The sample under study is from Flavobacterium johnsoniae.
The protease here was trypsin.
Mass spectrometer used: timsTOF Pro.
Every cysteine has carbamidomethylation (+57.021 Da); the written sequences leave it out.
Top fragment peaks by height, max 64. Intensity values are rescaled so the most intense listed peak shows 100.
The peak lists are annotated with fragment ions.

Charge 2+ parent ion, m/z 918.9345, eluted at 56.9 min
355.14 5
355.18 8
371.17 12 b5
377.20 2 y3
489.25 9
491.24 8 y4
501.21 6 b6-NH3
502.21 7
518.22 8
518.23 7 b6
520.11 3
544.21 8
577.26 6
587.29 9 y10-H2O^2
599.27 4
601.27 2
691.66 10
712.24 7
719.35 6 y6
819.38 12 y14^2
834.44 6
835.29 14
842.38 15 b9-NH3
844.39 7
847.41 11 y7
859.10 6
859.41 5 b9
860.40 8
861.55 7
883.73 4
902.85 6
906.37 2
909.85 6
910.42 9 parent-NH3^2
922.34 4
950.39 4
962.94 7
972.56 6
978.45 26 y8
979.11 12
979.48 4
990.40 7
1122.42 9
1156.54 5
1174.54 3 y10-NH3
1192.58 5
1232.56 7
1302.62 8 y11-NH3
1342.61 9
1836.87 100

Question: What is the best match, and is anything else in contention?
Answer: AGAGNFQNVMQLDNTEK
Reliability: 99%

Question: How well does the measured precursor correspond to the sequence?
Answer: m/z (calc) = 918.9309; error = +3.9 ppm.

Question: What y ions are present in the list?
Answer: y3, y4, y6, y7, y8 and y14.

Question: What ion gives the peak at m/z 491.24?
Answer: At m/z 491.24 the ion is y4, which denotes the last 4 residues (NTEK), charge 1+.